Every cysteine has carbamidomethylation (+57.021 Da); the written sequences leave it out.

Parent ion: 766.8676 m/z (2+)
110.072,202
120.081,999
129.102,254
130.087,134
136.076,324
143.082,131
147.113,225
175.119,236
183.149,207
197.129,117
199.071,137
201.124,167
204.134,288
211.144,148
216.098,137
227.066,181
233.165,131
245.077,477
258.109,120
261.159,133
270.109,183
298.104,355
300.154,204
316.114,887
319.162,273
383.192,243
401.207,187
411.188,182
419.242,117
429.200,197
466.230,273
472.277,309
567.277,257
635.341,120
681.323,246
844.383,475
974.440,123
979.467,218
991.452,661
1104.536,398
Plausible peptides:
* EDALLFYNTFN[Deamidated]GK	confident
Modifications: deamidation on N11
Precursor mass error: +0.8 ppm
Intensity explained: 72%
Organism: Spodoptera frugiperda
Observed mass: 1531.721 Da
Order not fixed by the main ion series: E1-D2
Ions assigned:
- 120.081: imm(F)
- 129.102: y1-18
- 130.087: y1-17
- 136.076: imm(Y)
- 147.113: y1
- 204.134: y2
- 216.098: internal-NT
- 227.066: b2-18
- 233.165: internal-LF-28
- 245.077: b2
- 261.159: internal-LF
- 298.104: b3-18
- 300.154: internal-DAL
- 316.114: b3
- 319.162: y3
- 411.188: b4-18
- 429.200: b4
- 466.230: y4
- 567.277: y5
- 681.323: y6
- 844.383: y7
- 991.452: y8
- 1104.536: y9

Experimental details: The study covers Spodoptera frugiperda and Trichoplusia ni. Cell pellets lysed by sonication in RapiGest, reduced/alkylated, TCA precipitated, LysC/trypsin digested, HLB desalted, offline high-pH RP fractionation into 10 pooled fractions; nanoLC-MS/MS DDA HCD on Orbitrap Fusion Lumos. Sample details: strain: Sf21; material: cells; extract: tryptic peptides, high pH reversed-phase prefractionated; method: MaxQuant Andromeda peak list, HCD FTMS. Protease: trypsin. Fragment peaks have been charge-reduced to 1+ wherever their charge could be determined.